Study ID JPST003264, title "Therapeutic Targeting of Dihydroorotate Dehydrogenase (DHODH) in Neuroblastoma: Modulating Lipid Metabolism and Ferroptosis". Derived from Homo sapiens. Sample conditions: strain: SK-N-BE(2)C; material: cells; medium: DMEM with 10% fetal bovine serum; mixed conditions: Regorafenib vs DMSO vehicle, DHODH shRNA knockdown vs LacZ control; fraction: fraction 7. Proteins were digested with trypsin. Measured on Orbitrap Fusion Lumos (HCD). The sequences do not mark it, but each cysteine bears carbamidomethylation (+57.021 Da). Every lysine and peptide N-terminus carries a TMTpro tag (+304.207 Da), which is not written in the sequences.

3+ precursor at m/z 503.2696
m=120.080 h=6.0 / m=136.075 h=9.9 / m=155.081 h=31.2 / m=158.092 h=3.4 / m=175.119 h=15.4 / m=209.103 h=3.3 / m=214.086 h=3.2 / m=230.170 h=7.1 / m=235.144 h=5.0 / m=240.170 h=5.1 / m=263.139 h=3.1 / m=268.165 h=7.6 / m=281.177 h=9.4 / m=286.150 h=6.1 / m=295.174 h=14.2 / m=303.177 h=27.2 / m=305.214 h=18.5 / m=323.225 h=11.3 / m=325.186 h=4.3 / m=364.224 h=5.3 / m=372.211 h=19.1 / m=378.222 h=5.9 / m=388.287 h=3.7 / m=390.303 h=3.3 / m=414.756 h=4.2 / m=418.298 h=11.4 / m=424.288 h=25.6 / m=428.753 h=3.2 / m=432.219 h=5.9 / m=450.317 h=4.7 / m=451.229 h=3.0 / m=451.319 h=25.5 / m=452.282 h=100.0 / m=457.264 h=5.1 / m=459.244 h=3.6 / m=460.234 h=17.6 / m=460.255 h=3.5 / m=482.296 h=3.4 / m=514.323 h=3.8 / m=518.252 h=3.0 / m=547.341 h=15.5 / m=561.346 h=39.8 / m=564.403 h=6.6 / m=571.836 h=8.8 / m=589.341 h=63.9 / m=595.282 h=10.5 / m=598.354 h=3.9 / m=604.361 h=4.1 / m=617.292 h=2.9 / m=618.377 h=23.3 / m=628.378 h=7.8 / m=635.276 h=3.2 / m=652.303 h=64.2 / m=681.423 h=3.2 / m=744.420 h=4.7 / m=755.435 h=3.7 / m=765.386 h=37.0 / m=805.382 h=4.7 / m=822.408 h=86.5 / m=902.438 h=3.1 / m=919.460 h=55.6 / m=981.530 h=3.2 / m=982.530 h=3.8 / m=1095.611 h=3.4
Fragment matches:
* 175.119 = y1 +R
* 303.177 = y2 +Q
* 432.219 = y3 +E
* 595.282 = y4 +Y
* 652.303 = y5 +G
* 765.386 = y6 +L
* 822.408 = y7 +G
* 919.460 = y8 +P
* 460.234 = y8++
* 452.282 = b1 +F
* 589.341 = b2 +H
* 295.174 = b2++
* 372.211 = b4++ +PG
* 428.753 = b5++ +L
* 457.264 = b6++ +G
* 158.092 = y1-NH3
* 286.150 = y2-NH3
* 635.276 = y5-NH3
* 805.382 = y7-NH3
* 902.438 = y8-NH3
* 451.229 = y8-H2O++
* 424.288 = a1
* 561.346 = a2
* 155.081 = int. PG
* 268.165 = int. PGL
* 325.186 = int. PGLG
* 617.292 = int. PGLGYE
* 120.080 = Imm-F
* 136.075 = Imm-Y
* 305.214 = intact tag
Interpretation: FHPGLGYEQR, probability 99%
Theoretical neutral mass: 1506.7904 Da
Error: -2.3 ppm
Matched intensity: 76%